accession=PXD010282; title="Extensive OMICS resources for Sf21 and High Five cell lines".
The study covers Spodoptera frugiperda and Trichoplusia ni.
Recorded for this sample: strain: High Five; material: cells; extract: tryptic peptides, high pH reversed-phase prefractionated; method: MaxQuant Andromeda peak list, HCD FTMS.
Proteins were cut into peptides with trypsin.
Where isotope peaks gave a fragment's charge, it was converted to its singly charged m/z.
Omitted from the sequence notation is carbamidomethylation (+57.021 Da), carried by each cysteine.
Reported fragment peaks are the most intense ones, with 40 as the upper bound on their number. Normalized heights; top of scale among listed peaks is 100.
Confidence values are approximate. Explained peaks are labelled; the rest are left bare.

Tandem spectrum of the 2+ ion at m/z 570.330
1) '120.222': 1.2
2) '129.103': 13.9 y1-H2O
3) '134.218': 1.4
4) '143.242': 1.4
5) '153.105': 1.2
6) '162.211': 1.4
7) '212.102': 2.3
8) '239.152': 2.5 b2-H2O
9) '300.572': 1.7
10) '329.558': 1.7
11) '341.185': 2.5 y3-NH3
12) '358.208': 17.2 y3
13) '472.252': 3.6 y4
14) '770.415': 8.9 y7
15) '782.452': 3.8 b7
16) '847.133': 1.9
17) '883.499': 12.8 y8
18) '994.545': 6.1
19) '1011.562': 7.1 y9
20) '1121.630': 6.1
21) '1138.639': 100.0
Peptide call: KQIGQINPNK
Conf.: very high
Close rivals: -
Monoisotopic mass: 1138.6459 Da
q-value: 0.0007
From protein: 25S rRNA (Cytosine-C(5))-methyltransferase nop2 (LOC113505801, A0A7E5WUC3)
Protein positions: 892-901
Taxon: Trichoplusia ni
Residues the ladder does not order: G4-I6, P8-K10